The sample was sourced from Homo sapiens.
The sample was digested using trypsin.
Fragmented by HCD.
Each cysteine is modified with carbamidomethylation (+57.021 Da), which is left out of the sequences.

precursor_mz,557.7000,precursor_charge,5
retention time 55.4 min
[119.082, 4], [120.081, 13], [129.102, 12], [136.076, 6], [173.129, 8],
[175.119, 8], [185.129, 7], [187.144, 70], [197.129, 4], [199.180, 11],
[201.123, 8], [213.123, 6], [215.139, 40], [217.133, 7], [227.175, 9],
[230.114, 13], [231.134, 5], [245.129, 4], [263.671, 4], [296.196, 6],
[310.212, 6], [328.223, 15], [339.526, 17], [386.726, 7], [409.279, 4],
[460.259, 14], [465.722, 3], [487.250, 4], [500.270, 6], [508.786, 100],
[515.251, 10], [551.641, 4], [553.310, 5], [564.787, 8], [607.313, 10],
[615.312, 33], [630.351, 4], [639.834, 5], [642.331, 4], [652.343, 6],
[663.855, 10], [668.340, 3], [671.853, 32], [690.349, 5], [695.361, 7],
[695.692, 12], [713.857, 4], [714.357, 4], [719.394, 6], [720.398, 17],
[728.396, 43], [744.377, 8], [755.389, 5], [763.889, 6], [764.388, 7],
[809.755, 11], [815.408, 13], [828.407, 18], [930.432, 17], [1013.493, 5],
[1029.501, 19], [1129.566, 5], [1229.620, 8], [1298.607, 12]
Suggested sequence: TQKPVFEERYTFEIPFLEAQRR 0.90
Formula: C128H194N34O36; Monoisotopic mass: 2783.4395 Da; Explained intensity: 35%; Protein: Synaptotagmin-17 (SYT17, Q9BSW7)
Annotated peaks:
[119.082, 4] "unassigned", [120.081, 13] "imm. F", [129.102, 12] "unassigned", [136.076, 6] "imm. Y", [173.129, 8] "unassigned",
[175.119, 8] "y(1)", [185.129, 7] "unassigned", [187.144, 70] "unassigned", [197.129, 4] "unassigned", [199.180, 11] "unassigned",
[201.123, 8] "unassigned", [213.123, 6] "unassigned", [215.139, 40] "unassigned", [217.133, 7] "unassigned", [227.175, 9] "unassigned",
[230.114, 13] "b(2)", [231.134, 5] "unassigned", [245.129, 4] "unassigned", [263.671, 4] "unassigned", [296.196, 6] "unassigned",
[310.212, 6] "unassigned", [328.223, 15] "unassigned", [339.526, 17] "y(8)+++", [386.726, 7] "y(6)++", [409.279, 4] "unassigned",
[460.259, 14] "y(7)++", [465.722, 3] "unassigned", [487.250, 4] "unassigned", [500.270, 6] "y(8)-NH3++", [508.786, 100] "y(8)++",
[515.251, 10] "unassigned", [551.641, 4] "unassigned", [553.310, 5] "unassigned", [564.787, 8] "unassigned", [607.313, 10] "unassigned",
[615.312, 33] "unassigned", [630.351, 4] "unassigned", [639.834, 5] "b(10)++", [642.331, 4] "y(5)-NH3", [652.343, 6] "y(15)+++",
[663.855, 10] "unassigned", [668.340, 3] "unassigned", [671.853, 32] "unassigned", [690.349, 5] "b(11)++", [695.361, 7] "y(16)+++",
[695.692, 12] "y(16)+++ iso1", [713.857, 4] "unassigned", [714.357, 4] "unassigned", [719.394, 6] "unassigned", [720.398, 17] "unassigned",
[728.396, 43] "unassigned", [744.377, 8] "y(17)+++", [755.389, 5] "unassigned", [763.889, 6] "b(12)++", [764.388, 7] "b(12)++ iso1",
[809.755, 11] "y(19)+++", [815.408, 13] "unassigned", [828.407, 18] "b(13)++", [930.432, 17] "unassigned", [1013.493, 5] "unassigned",
[1029.501, 19] "unassigned", [1129.566, 5] "unassigned", [1229.620, 8] "unassigned", [1298.607, 12] "unassigned"